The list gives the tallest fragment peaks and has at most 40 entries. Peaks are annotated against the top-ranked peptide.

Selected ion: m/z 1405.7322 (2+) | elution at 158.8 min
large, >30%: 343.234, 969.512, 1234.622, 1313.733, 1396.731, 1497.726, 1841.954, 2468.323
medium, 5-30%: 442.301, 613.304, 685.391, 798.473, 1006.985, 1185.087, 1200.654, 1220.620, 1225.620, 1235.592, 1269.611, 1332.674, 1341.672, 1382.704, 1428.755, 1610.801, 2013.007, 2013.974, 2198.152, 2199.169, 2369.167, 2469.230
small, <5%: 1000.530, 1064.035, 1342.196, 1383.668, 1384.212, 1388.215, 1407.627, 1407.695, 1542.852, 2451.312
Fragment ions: 343.234 = y3 +PVK, 442.301 = y4 +V, 685.391 = y6 +NE, 798.473 = y7 +L, 1000.530 = y9 +SD, 1200.654 = y11 +SL, 1313.733 = y12 +L, 1428.755 = y13 +D, 1841.954 = y17, 2198.152 = y20 +KLD, 613.304 = b6, 969.512 = b9 +KLD, 1269.611 = b12 +GNE, 1382.704 = b13 +L, 1497.726 = b14 +D, 1610.801 = b15 +L, 2013.007 = b19, 1006.985 = b19(2+), 2369.167 = b22 +LNE, 1185.087 = b22(2+), 1234.622 = b23(2+) +V, 1332.674 = b25(2+) +PV, 2451.312 = y22-H2O, 1225.620 = b23-H2O(2+), 1396.731 = parent-H2O(2+), 2199.169 = y20 M+1
Possible sequences: {"GGNLRDKLDGNELDLSLSDLNEVPVK": "90%"}
Modified residues: none
Molecular formula: C119H200N34O44
Calculated mass: 2809.4458 Da
Error: +1.5 ppm
Matched intensity: 84%
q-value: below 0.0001
Precursor neutral mass: 2809.450 Da
Order not fixed by the main ion series: G1-D6, K7-D9, G10-E12, S16-L17, S18-D19, N21-E22, P24-V25

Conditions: Origin (species): Mus musculus. Sample conditions: material: primary hepatocytes; genotype: liver-specific Cluh knockout. Cleaved with trypsin. The mass spectrometer used was Q Exactive, with HCD as the fragmentation method.